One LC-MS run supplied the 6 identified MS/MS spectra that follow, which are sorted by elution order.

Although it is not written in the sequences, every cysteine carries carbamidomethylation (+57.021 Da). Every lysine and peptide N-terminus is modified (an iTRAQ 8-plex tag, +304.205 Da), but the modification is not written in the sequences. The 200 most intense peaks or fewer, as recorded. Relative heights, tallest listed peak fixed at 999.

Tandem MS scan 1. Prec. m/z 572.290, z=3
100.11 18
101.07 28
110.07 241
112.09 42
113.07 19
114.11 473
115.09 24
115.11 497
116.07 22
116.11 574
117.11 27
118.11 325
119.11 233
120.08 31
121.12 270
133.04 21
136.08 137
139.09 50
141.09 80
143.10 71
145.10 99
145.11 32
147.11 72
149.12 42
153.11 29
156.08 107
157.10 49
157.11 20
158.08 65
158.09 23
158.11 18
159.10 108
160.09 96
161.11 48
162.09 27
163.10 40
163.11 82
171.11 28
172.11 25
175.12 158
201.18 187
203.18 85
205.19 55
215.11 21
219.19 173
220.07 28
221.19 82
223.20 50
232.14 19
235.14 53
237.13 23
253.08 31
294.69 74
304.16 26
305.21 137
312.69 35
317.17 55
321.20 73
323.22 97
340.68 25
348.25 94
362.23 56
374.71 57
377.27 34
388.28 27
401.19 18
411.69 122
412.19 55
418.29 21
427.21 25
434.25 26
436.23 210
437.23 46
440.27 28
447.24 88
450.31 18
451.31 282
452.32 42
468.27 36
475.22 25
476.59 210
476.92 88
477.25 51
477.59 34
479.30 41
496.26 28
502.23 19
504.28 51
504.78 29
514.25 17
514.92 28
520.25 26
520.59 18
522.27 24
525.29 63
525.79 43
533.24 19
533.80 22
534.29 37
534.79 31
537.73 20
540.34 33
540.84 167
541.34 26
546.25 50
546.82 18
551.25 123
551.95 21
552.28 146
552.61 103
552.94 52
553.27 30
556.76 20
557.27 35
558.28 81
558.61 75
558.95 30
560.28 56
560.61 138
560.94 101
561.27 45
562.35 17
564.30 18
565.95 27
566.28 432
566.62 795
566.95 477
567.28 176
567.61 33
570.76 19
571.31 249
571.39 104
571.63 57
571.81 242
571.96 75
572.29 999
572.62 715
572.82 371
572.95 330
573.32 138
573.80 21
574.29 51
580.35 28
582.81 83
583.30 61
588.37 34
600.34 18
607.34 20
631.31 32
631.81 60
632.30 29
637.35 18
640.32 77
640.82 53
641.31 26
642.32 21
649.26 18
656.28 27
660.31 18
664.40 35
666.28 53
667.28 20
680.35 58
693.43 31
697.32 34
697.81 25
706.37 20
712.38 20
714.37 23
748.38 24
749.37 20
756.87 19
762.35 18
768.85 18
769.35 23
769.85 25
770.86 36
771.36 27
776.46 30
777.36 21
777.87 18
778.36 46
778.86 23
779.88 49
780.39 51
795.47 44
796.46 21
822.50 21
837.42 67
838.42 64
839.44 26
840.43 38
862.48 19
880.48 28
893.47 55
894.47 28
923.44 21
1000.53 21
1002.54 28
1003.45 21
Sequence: YRPGDRDDGFGR
Estimated confidence: 99%
PTMs: only the fixed ones | Chemical formula: C66[13C]7H111N24[15N]O23 | Backbone bonds with an ion: 8 of 11 | From protein: Putative fibrillin-2-like (C7M84_002386, A0A3R7PW33) | Species: Penaeus vannamei
Peak labels: imm R-NH3 = 112.09, reporter = 114.11, reporter = 115.11, reporter = 116.11, reporter = 117.11, reporter = 118.11, reporter = 119.11, reporter = 121.12, imm Y = 136.08, y1-H2O = 157.11, y1-NH3 = 158.09, y1 = 175.12, y2-NH3 = 215.11, y2 = 232.14, tag ion = 305.21, b2(2+) = 312.69, y7(2+) = 411.69, y7(2+) isotope = 412.19, y4 = 436.23, y4 isotope = 437.23, a1 = 440.27, b5(2+) = 447.24, b1 = 468.27, b6(2+) = 525.29, y5-H2O = 533.24, y10-NH3(2+) = 537.73, y10(2+) = 546.25, y5 = 551.25, precursor-H2O(3+) = 566.28, precursor-NH3(3+) = 566.62, precursor-NH3(3+) isotope = 566.95, precursor-NH3(3+) 2nd isotope = 567.28, precursor-NH3(3+) 3rd isotope = 567.61, precursor(3+) = 572.29, precursor(3+) isotope = 572.62, b7-NH3(2+) = 574.29, b7(2+) = 582.81, b7(2+) isotope = 583.30, b2-NH3 = 607.34, b8-H2O(2+) = 631.31, b8-NH3(2+) = 631.81, b8(2+) = 640.32, b8(2+) isotope = 640.82, b8(2+) 2nd isotope = 641.31, y6-NH3 = 649.26, b9-NH3(2+) = 660.31, y6 = 666.28, y6 isotope = 667.28, a3 = 693.43, b11-NH3(2+) = 762.35, b11(2+) = 770.86, b5 = 893.47, b5 isotope = 894.47

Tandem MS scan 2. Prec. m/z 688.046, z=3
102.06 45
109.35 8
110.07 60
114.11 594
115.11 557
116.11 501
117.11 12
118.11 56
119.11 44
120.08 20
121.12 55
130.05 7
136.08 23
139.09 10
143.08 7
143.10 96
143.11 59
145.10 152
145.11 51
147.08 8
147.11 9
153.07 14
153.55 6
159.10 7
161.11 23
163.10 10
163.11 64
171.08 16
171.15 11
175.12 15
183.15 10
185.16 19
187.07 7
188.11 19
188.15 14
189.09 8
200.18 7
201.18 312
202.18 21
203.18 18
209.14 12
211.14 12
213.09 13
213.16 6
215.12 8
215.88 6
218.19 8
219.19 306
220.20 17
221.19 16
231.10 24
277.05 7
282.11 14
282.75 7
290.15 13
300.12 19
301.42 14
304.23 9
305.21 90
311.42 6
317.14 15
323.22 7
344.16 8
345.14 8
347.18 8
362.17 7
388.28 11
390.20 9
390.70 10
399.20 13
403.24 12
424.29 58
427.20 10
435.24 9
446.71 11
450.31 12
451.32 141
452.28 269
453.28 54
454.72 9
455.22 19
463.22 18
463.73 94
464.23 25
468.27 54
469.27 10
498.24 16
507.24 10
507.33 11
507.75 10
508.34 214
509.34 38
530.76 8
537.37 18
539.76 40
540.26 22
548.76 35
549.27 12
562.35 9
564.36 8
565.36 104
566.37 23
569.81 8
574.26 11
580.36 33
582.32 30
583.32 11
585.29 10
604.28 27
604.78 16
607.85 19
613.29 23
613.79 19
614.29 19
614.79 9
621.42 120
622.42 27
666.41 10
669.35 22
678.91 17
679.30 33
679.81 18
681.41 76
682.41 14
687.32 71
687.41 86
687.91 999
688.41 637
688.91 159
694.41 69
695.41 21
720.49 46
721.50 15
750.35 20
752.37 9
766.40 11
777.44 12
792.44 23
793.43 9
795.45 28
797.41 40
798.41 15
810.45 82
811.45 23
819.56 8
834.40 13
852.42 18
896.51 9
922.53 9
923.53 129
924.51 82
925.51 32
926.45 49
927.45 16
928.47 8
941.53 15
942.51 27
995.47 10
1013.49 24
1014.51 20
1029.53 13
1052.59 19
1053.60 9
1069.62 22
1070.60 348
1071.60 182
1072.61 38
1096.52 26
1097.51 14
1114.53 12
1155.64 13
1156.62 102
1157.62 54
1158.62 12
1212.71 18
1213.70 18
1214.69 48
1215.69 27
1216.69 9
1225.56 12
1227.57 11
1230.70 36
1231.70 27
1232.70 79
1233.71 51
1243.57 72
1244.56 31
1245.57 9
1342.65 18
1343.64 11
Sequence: YNSQESTEVVIGK
Estimated confidence: 99%
PTMs: only the fixed ones | Chemical formula: C76[13C]14H148N22[15N]2O30 | Backbone bonds with an ion: 12 of 12 | From protein: Protein disulfide isomerase 1 (C7M84_020928, A0A3R7QZU0) | Residues: 68-80 | Species: Penaeus vannamei
Peak labels: imm E = 102.06, reporter = 114.11, reporter = 115.11, reporter = 116.11, reporter = 117.11, reporter = 118.11, reporter = 119.11, reporter = 121.12, imm Y = 136.08, tag ion = 305.21, y1 = 451.32, b1 = 468.27, b1 isotope = 469.27, y2 = 508.34, y2 isotope = 509.34, b2 = 582.32, b2 isotope = 583.32, y3 = 621.42, y3 isotope = 622.42, b3 = 669.35, y4 = 720.49, y4 isotope = 721.50, b4 = 797.41, b4 isotope = 798.41, y5 = 819.56, b5 = 926.45, b5 isotope = 927.45, b6-H2O = 995.47, b6 = 1013.49, b7-H2O = 1096.52, b7-H2O isotope = 1097.51, b7 = 1114.53, b8-H2O = 1225.56, b8 = 1243.57, b8 isotope = 1244.56, b8 2nd isotope = 1245.57, b9 = 1342.65, b9 isotope = 1343.64

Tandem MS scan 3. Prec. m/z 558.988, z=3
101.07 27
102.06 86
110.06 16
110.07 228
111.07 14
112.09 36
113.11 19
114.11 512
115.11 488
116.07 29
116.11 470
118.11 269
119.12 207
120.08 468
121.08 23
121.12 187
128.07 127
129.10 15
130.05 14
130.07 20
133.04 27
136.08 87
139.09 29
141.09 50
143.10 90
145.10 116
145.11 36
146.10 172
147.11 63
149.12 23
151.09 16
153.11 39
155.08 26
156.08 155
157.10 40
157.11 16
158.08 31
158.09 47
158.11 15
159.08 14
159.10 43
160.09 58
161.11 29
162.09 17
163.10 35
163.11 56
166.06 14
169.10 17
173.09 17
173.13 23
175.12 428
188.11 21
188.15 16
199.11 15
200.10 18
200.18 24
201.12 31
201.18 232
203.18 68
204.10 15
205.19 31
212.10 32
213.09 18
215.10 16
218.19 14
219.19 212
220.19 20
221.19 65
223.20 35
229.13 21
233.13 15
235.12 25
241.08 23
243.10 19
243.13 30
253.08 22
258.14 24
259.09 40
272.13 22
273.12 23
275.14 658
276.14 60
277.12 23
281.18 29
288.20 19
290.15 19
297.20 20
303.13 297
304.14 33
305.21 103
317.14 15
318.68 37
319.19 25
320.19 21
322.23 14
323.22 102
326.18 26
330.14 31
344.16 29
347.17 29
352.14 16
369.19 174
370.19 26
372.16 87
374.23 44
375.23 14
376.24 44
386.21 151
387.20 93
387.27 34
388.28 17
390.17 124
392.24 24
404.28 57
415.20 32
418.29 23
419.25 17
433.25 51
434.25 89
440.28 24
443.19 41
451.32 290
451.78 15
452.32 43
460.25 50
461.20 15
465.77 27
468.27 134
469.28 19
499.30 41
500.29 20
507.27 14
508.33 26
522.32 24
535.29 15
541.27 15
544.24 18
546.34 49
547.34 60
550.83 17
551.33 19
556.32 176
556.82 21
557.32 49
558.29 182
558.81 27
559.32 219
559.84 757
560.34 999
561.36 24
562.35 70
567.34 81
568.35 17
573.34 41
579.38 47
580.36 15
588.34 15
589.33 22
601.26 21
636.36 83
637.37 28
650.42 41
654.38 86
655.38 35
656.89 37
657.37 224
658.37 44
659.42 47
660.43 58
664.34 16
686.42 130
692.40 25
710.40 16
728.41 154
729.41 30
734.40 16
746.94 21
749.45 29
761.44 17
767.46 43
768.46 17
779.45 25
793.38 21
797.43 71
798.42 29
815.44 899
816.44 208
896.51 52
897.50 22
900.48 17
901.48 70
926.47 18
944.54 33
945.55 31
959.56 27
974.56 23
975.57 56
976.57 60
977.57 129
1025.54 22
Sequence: YVSLEEAQK
Estimated confidence: 90%
PTMs: only the fixed ones | Chemical formula: C61[13C]14H123N17[15N]2O23 | Backbone bonds with an ion: 8 of 8 | From protein: Methionine synthase (C7M84_010325, A0A3R7M422) | Residues: 862-870 | Species: Penaeus vannamei
Peak labels: imm Q = 101.07, imm E = 102.06, reporter = 113.11, reporter = 114.11, reporter = 115.11, reporter = 116.11, reporter = 118.11, reporter = 119.12, reporter = 121.12, imm Y = 136.08, a1 = 440.28, y1 = 451.32, y1 isotope = 452.32, b1 = 468.27, b1 isotope = 469.28, y2-H2O = 561.36, y2-NH3 = 562.35, b2 = 567.34, y2 = 579.38, b3-H2O = 636.36, y3 = 650.42, b3 = 654.38, b3 isotope = 655.38, b4-H2O = 749.45, y4-H2O = 761.44, b4 = 767.46, b4 isotope = 768.46, y4 = 779.45, b5 = 896.51, b5 isotope = 897.50, b6 = 1025.54

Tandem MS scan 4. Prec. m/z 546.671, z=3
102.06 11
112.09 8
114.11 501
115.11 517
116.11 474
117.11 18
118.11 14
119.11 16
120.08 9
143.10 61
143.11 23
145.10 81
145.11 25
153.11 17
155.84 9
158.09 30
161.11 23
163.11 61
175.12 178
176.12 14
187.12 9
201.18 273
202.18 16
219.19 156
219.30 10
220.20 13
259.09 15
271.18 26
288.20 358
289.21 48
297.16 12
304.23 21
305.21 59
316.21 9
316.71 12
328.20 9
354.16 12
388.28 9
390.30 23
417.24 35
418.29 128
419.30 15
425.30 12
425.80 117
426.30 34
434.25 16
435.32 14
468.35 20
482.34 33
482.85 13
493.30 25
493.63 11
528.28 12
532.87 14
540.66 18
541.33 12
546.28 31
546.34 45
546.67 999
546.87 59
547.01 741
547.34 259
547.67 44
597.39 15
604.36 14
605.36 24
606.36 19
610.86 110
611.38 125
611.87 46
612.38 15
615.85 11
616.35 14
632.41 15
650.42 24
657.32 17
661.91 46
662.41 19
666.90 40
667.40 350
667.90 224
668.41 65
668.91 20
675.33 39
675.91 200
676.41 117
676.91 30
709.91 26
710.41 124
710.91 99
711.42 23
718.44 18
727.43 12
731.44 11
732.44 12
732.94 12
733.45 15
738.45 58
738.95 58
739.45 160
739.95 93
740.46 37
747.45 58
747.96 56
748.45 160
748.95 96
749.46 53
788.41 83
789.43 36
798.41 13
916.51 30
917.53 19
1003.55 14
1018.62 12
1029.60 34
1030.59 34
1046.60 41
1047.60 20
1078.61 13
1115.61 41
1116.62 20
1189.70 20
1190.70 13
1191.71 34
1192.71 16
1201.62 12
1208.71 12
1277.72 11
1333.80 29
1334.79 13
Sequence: LKLEEEIR
Estimated confidence: 85%
Alternatives: LKIEEEIR [15%]
Leucine and isoleucine cannot be told apart here.
PTMs: only the fixed ones | Chemical formula: C59[13C]14H128N18[15N]2O21 | Backbone bonds with an ion: 6 of 7
Peak labels under the best match: imm E = 102.06, imm R-NH3 = 112.09, reporter = 114.11, reporter = 115.11, reporter = 116.11, reporter = 117.11, reporter = 118.11, reporter = 119.11, y1-NH3 = 158.09, y1 = 175.12, y1 isotope = 176.12, EE internal = 259.09, y2-NH3 = 271.18, y2 = 288.20, y2 isotope = 289.21, tag ion = 305.21, a1 = 390.30, y3 = 417.24, b1 = 418.29, b1 isotope = 419.30, b2(2+) = 425.80, b2(2+) isotope = 426.30, b3(2+) = 482.34, b3(2+) isotope = 482.85, y4-H2O = 528.28, precursor-H2O(3+) = 540.66, precursor(3+) = 546.67, precursor(3+) isotope = 547.01, precursor(3+) 2nd isotope = 547.34, precursor(3+) 3rd isotope = 547.67, y7(2+) = 610.86, y5-H2O = 657.32, b6-H2O(2+) = 666.90, y5 = 675.33, b6(2+) = 675.91, b6(2+) isotope = 676.41, b6(2+) 2nd isotope = 676.91, b7(2+) = 732.44, b7(2+) isotope = 732.94, y6 = 788.41

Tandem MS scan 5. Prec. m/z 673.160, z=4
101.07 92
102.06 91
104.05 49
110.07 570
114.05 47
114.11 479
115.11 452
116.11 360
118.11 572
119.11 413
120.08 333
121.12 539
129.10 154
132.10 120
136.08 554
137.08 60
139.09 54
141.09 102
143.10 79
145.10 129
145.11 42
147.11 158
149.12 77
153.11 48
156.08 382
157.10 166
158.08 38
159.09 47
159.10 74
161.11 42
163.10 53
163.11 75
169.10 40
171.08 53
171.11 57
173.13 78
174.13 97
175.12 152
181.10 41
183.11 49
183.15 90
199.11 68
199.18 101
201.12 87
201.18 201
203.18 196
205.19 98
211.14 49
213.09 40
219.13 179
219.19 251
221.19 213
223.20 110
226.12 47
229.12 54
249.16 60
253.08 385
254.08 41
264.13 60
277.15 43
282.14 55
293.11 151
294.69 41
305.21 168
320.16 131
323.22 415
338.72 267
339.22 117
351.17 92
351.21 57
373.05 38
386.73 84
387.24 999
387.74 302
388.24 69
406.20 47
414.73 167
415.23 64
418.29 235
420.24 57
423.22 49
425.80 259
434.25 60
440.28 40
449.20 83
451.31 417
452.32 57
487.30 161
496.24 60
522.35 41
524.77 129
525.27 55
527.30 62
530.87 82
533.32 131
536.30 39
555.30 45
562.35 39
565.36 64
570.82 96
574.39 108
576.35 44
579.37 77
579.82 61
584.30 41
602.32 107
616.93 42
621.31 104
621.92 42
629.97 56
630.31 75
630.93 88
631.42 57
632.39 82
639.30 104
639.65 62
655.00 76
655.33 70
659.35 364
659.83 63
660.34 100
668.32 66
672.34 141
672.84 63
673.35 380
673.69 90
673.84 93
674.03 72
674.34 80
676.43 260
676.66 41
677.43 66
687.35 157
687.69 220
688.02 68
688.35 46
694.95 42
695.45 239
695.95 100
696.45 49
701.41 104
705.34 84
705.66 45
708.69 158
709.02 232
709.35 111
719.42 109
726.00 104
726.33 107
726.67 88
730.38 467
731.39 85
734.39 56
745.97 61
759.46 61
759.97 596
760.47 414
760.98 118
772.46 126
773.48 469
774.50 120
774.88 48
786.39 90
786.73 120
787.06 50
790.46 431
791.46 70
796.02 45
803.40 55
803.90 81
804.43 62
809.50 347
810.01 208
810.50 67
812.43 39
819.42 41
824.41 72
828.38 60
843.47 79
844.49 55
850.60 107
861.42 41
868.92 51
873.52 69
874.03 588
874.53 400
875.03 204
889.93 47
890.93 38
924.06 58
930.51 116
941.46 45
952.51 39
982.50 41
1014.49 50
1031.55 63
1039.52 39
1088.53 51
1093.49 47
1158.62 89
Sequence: LKPLSIEEVEVAPPQK
Estimated confidence: 99%
PTMs: only the fixed ones | Chemical formula: C102[13C]21H209N28[15N]3O34 | Backbone bonds with an ion: 13 of 15 | From protein: S-(hydroxymethyl)glutathione dehydrogenase (C7M84_023832, A0A423U2Q9) | Residues: 19-34 | Species: Penaeus vannamei
Peak labels: imm Q = 101.07, imm E = 102.06, reporter = 114.11, reporter = 115.11, reporter = 116.11, reporter = 118.11, reporter = 119.11, reporter = 121.12, y3(2+) = 338.72, y3(2+) isotope = 339.22, y4(2+) = 387.24, y4(2+) isotope = 387.74, y4(2+) 2nd isotope = 388.24, b1 = 418.29, b2(2+) = 425.80, y1 = 451.31, y1 isotope = 452.32, b4-NH3(2+) = 522.35, b4(2+) = 530.87, y2-NH3 = 562.35, b5(2+) = 574.39, y2 = 579.37, b6-H2O(2+) = 621.92, b6(2+) = 630.93, y3 = 676.43, y3 isotope = 677.43, b7(2+) = 695.45, b7(2+) isotope = 695.95, b7(2+) 2nd isotope = 696.45, b8(2+) = 759.97, b8(2+) isotope = 760.47, b8(2+) 2nd isotope = 760.98, y4 = 773.48, b9(2+) = 809.50, b9(2+) isotope = 810.01, b2 = 850.60, b10(2+) = 874.03, b10(2+) isotope = 874.53, b10(2+) 2nd isotope = 875.03

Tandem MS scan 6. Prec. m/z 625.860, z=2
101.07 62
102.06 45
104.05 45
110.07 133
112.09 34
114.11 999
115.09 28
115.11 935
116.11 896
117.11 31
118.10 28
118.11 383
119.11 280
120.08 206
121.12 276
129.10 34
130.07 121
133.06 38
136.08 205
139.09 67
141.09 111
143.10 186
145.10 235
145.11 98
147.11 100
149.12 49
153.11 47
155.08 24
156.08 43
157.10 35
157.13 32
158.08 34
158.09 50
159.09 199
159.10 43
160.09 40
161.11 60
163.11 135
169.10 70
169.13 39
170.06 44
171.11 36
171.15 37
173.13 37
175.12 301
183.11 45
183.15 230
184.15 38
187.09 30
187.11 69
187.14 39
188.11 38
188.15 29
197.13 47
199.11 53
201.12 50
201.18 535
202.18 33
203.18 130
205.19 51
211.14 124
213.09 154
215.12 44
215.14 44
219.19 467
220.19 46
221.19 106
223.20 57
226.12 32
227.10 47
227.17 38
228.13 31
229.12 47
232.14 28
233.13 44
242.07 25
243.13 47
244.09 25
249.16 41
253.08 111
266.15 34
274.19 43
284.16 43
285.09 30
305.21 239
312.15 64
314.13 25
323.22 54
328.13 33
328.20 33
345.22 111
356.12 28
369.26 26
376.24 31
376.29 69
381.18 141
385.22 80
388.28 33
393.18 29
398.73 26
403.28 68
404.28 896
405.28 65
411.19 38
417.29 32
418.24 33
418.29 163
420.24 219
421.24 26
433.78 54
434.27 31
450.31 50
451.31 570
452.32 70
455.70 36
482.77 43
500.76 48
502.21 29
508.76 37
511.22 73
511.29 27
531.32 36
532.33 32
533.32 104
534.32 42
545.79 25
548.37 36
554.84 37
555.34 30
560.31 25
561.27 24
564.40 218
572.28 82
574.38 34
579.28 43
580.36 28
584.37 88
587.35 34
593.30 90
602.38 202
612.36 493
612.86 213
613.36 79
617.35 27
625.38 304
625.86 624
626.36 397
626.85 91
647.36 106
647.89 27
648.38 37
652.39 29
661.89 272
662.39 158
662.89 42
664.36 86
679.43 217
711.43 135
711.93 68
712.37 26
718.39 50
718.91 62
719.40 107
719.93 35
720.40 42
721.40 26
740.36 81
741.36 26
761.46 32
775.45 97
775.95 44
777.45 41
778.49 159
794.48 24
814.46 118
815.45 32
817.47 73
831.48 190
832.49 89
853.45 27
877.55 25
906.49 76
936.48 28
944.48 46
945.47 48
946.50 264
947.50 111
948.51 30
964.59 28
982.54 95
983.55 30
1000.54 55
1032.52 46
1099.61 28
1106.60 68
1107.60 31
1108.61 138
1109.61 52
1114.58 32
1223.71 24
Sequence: DLMLEIGR
Estimated confidence: 90%
PTMs: only the fixed ones | Chemical formula: C47[13C]7H95N14[15N]O16S | Backbone bonds with an ion: 7 of 7
Peak labels: imm E = 102.06, imm M = 104.05, imm R-NH3 = 112.09, reporter = 114.11, reporter = 115.11, reporter = 116.11, reporter = 117.11, reporter = 118.10, reporter = 118.11, reporter = 119.11, reporter = 121.12, y1-NH3 = 158.09, y1 = 175.12, y2 = 232.14, y3-NH3 = 328.20, y3 = 345.22, b1 = 420.24, b2 = 533.32, b2 isotope = 534.32, y5 = 587.35, precursor-NH3(2+) = 617.35, precursor(2+) = 625.86, precursor(2+) isotope = 626.36, b3 = 664.36, y6 = 718.39, b4 = 777.45, y7 = 831.48, y7 isotope = 832.49, b5 = 906.49

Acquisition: The biological source of the sample is Penaeus vannamei. Sample conditions: material: hepatopancreas; treatment: white spot syndrome virus infection; time: 12 h post infection. Digestion was done with trypsin. MS/MS acquired on Q Exactive HF.